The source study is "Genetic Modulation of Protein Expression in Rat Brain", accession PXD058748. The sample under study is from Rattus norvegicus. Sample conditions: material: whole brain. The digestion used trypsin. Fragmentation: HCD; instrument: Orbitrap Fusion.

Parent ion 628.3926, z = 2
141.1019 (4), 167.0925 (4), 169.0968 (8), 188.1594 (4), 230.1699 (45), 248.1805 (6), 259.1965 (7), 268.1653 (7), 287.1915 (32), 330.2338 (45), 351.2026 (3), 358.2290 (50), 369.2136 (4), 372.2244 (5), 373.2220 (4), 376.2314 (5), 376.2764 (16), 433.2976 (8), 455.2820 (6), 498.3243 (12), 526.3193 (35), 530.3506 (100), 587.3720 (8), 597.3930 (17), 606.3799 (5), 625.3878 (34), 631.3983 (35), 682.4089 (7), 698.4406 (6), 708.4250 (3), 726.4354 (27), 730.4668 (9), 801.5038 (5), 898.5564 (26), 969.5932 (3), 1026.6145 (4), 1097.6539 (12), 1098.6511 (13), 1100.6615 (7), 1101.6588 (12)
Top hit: [TMT6plex]-GAPAVTPGK[TMT6plex] (prob. 99%)
PTMs: a TMT 6/10/11-plex tag on the N-terminus and a TMT 6/10/11-plex tag on K9
Molecular formula: C51[13C]8H100N12[15N]2O15
Calculated mass: 1254.7702 Da
Error: +0.4 ppm
Matched intensity: 85%
Cleavages seen: 8 of 8
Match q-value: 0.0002
Order not shown by the fragments: none
Ions assigned:
530.3506 → y3+
358.2290 → b2+
230.1699 → cleaved tag
330.2338 → a2+
526.3193 → b4+
631.3983 → y4+
625.3878 → b5+
287.1915 → b1+
726.4354 → b6+
898.5564 → y7+
597.3930 → a5+
376.2764 → y1+
498.3243 → a4+
730.4668 → y5+
169.0968 → internal AP
433.2976 → y2+
268.1653 → internal PAV
259.1965 → a1+
455.2820 → b3+
698.4406 → a6+
801.5038 → y6+
141.1019 → internal AP-CO
369.2136 → internal PAVT
708.4250 → b6-H2O+
969.5932 → y8+